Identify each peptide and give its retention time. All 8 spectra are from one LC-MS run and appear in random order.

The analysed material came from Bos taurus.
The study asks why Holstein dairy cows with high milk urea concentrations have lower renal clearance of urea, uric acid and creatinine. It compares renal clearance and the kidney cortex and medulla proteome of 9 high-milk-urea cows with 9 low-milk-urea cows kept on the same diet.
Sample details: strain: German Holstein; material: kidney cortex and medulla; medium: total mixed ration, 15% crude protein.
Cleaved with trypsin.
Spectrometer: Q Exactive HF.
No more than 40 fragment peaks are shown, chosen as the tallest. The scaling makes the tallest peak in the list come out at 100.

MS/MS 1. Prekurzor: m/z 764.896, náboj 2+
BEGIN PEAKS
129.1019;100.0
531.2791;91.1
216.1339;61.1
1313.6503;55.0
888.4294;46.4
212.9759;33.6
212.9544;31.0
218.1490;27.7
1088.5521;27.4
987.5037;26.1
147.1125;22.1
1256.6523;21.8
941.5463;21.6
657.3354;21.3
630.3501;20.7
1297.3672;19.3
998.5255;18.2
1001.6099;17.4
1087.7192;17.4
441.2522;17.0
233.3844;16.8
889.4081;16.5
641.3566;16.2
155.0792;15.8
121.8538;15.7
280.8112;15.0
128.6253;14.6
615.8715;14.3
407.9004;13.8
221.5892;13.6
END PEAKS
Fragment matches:
  147.1125 y1
  218.1490 y2
  531.2791 y5
  630.3501 y6
  888.4294 y8
  987.5037 y9
  1088.5521 y10
  1256.6523 y12
  1313.6503 y13
  657.3354 y13²⁺
  216.1339 b2
  441.2522 b5
  641.3566 b7
  998.5255 b10
  129.1019 y1-H2O
Possible identities:
- SKGPATVEEVPSEAK - 99%
RT: 23.5 min

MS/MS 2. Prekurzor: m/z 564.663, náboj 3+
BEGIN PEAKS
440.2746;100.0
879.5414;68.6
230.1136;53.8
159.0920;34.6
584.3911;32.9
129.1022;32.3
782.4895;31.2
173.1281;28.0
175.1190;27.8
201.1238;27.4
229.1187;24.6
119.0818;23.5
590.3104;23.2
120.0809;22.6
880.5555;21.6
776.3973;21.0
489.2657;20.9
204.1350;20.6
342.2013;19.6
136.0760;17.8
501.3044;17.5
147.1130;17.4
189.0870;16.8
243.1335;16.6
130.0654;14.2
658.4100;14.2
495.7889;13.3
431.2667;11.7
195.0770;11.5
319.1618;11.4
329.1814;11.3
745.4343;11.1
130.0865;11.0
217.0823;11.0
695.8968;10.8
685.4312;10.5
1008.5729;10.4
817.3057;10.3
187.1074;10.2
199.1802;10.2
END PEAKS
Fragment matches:
  175.1190 y1
  584.3911 y5
  685.4312 y6
  782.4895 y7
  879.5414 y8
  440.2746 y8²⁺
  230.1136 b2
  329.1814 b3
  431.2667 y8-H2O²⁺
  495.7889 y9-H2O²⁺
  201.1238 int VE-CO
  229.1187 int VE
  243.1335 int EL
  342.2013 int VEL
Possible identities:
- TQVELLEPPTPALKR - 99%
RT: 52.2 min

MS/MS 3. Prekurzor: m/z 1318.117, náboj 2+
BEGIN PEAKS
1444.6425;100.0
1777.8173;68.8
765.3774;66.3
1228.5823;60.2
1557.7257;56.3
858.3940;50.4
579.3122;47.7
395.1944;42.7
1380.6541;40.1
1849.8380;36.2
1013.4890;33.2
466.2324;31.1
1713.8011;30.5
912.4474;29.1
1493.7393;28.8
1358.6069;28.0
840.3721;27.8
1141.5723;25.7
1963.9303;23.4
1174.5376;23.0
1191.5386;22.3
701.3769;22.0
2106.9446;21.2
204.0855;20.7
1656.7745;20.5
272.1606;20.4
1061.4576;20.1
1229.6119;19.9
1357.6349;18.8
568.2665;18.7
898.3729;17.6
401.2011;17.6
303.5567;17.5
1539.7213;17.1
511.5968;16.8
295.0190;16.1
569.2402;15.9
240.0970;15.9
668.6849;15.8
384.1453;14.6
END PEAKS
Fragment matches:
  395.1944 y3
  466.2324 y4
  579.3122 y5
  765.3774 y7
  912.4474 y8
  1013.4890 y9
  1141.5723 y10
  1228.5823 y11
  1357.6349 y12
  1444.6425 y13
  1557.7257 y14
  1777.8173 y16
  2106.9446 y20
  272.1606 b3
  401.2011 b4
  858.3940 b9
  701.3769 y7-CH4SO
  1380.6541 y13-CH4SO
  1493.7393 y14-CH4SO
  1539.7213 y14-H2O
  568.2665 b6-H2O
  840.3721 b9-H2O
  898.3729 b10-NH3
  1061.4576 b11-NH3
  1174.5376 b12-NH3
Possible identities:
- TGIEQGSNAGYLSESQTFGELAM[Oxidation]TK - 99%
RT: 61.9 min

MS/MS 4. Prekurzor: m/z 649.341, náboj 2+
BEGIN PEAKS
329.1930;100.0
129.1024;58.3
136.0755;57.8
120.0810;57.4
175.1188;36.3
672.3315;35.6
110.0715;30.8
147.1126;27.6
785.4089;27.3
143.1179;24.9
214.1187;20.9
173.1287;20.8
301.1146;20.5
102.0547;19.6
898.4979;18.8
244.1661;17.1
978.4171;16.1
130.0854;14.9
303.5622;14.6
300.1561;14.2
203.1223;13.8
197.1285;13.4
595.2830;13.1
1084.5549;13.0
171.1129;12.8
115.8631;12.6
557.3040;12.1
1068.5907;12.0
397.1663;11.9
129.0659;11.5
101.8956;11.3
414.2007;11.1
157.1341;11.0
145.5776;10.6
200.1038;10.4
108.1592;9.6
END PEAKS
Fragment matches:
  175.1188 y1
  329.1930 y3
  557.3040 y5
  672.3315 y6
  785.4089 y7
  898.4979 y8
  1084.5549 y10
  214.1187 b2
  300.1561 int GEL
  301.1146 int NGE
  414.2007 int NGEL
  102.0547 imm E
Possible identities:
- VNGELLDLDPGR - 99%
RT: 58.3 min

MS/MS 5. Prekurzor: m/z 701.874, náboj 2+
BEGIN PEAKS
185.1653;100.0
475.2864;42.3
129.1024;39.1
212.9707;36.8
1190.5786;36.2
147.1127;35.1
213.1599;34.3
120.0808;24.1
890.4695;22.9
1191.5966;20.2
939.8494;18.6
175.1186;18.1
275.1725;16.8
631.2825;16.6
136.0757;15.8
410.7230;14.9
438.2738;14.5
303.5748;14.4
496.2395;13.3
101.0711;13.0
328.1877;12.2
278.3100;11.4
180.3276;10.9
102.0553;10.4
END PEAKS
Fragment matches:
  147.1127 y1
  275.1725 y2
  475.2864 y4
  890.4695 y7
  1190.5786 y10
  213.1599 b2
  328.1877 b3
  129.1024 y1-H2O
  496.2395 b5-NH3
  185.1653 a2
  101.0711 imm Q
Possible identities:
- LVDGQC[Propionamide]QISLQK - 99%
RT: 38.9 min

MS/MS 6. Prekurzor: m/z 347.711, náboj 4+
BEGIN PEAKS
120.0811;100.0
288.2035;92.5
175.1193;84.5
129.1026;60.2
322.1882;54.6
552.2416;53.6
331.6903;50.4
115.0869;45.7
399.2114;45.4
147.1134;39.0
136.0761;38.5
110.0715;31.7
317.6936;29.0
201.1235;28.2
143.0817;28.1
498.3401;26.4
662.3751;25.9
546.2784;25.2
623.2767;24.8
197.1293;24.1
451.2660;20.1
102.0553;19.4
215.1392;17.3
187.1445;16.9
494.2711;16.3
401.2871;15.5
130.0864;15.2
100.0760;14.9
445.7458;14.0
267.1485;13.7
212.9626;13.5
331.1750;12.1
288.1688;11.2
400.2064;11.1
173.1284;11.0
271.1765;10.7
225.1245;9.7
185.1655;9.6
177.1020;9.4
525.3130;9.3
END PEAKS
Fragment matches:
  175.1193 y1
  288.2035 y2
  401.2871 y3
  498.3401 y4
  201.1235 b2
  525.3130 b5
  662.3751 b6
  331.6903 b6²⁺
  445.7458 b8²⁺
  494.2711 b9²⁺
  271.1765 y2-NH3
  173.1284 a2
  102.0553 imm E
  110.0715 imm H
Possible identities:
- TVRPAHVEPLLR - 99%
RT: 32.5 min

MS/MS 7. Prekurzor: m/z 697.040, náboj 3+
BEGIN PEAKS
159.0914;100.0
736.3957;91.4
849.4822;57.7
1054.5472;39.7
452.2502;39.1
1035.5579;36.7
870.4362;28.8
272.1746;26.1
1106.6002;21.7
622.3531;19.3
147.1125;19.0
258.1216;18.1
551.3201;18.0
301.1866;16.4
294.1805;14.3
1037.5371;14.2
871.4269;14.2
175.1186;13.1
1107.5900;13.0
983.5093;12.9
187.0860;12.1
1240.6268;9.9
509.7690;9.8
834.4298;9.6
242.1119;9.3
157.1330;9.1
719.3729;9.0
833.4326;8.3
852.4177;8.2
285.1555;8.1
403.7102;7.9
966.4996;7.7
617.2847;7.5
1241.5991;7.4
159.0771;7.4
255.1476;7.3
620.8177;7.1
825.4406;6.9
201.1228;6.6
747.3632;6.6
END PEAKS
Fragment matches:
  147.1125 y1
  294.1805 y2
  452.2502 y4
  551.3201 y5
  622.3531 y6
  736.3957 y7
  849.4822 y8
  1035.5579 y9
  1106.6002 y10
  159.0771 b2
  617.2847 b6
  870.4362 b9
  983.5093 b10
  1054.5472 b11
  1240.6268 b12
  620.8177 b12²⁺
  719.3729 y7-NH3
  509.7690 y9-NH3²⁺
  242.1119 b3-H2O
  852.4177 b9-H2O
  966.4996 b10-NH3
  1037.5371 b11-NH3
  258.1216 int AW
  285.1555 int NAV
  159.0914 imm W
Possible identities:
- GTTDNKGPVLAWINAVSAFK - 99%
RT: 82.2 min

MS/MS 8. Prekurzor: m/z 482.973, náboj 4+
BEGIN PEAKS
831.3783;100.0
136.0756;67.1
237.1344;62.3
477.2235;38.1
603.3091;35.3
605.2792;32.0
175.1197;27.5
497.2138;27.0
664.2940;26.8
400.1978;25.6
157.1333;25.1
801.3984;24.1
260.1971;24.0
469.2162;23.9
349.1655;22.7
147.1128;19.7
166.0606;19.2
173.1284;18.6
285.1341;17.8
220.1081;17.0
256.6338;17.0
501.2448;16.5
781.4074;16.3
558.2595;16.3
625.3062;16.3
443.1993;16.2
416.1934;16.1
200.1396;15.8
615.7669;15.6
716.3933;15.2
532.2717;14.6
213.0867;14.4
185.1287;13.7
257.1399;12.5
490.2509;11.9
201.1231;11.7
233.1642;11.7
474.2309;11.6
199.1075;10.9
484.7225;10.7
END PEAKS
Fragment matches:
  175.1197 y1
  349.1655 y2
  477.2235 y4
  605.2792 y6
  831.3783 y8
  416.1934 y8²⁺
  484.7225 y9²⁺
  558.2595 y10²⁺
  615.7669 y11²⁺
  664.2940 y12²⁺
  443.1993 y12³⁺
  237.1344 b2
  400.1978 b3
  501.2448 b4
  199.1075 int TP
  213.0867 int PD
  257.1399 int FH-CO
  285.1341 int FH
  497.2138 int PDFH
  136.0756 imm Y
Possible identities:
- VHYTTPDFHPEGAGAC[Propionamide]R - 99%
RT: 34.2 min